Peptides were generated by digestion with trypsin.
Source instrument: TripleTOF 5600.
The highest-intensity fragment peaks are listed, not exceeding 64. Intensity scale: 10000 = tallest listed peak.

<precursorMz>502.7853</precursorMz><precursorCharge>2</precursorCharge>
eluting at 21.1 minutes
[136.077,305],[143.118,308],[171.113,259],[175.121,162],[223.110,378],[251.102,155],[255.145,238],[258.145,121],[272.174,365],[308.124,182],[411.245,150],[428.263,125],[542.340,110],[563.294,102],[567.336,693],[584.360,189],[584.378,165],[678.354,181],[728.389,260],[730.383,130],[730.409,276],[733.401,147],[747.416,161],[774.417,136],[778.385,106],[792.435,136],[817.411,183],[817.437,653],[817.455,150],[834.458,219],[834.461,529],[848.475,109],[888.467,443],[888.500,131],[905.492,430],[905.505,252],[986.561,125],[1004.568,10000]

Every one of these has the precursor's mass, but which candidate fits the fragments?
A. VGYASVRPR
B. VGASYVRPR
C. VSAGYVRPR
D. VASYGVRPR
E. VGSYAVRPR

VASYGVRPR, candidate D. Number of matched b and y ions: 5 for A, 5 for B, 6 for C, 9 for D and 5 for E.

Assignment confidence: confident, 99%
Ion assignments:
- imm. Y, 136.077
- a(2), 143.118
- b(2), 171.113
- y(1), 175.121
- y(2)-NH3, 255.145
- b(3), 258.145
- y(2), 272.174
- int(SYG), 308.124
- y(3)-NH3, 411.245
- y(5)-NH3, 567.336
- y(5), 584.360
- y(6)-NH3, 730.409
- b(7), 733.401
- y(6), 747.416
- y(7)-NH3, 817.437
- y(7), 834.458
- y(8)-NH3, 888.467
- y(8), 905.492
- parent, 1004.568